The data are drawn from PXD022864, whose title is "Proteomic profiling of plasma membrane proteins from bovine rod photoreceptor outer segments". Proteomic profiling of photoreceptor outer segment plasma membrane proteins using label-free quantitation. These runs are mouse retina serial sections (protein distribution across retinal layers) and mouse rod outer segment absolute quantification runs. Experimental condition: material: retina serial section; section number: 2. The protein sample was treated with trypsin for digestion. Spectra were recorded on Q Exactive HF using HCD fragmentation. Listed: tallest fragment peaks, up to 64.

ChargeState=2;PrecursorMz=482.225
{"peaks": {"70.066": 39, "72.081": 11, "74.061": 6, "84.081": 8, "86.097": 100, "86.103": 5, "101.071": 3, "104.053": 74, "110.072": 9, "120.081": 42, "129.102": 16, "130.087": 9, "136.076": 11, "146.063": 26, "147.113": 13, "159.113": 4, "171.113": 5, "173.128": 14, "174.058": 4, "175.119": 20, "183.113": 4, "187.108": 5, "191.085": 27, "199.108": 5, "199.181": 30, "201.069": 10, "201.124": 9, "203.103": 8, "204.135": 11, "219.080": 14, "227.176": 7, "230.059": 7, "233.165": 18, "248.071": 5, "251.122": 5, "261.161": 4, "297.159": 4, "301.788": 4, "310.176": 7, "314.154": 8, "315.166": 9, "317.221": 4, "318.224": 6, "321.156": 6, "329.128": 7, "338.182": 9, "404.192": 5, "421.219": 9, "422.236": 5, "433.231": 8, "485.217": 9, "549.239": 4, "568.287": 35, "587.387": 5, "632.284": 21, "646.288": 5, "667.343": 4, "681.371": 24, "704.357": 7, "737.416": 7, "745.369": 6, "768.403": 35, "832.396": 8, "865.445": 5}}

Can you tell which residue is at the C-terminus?
R, that is, arginine.

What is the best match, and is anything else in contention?
MSLFM[Oxidation]YR, probability 99%

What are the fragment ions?
86.097 -> L/I immonium | 104.053 -> M immonium | 120.081 -> F immonium | 136.076 -> Y immonium | 173.128 -> int(SL-CO) | 175.119 -> y1 | 183.113 -> int(SL-H2O) | 191.085 -> a2 | 201.069 -> b2-H2O | 201.124 -> int(SL) | 219.080 -> b2 | 233.165 -> int(LF-CO) | 261.161 -> int(LF) | 314.154 -> b3-H2O | 321.156 -> y2-NH3 | 338.182 -> y2 | 421.219 -> y3-CH4SO | 485.217 -> y3 | 568.287 -> y4-CH4SO | 632.284 -> y4 | 681.371 -> y5-CH4SO | 745.369 -> y5 | 768.403 -> y6-CH4SO | 832.396 -> y6

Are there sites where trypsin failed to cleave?
There are none.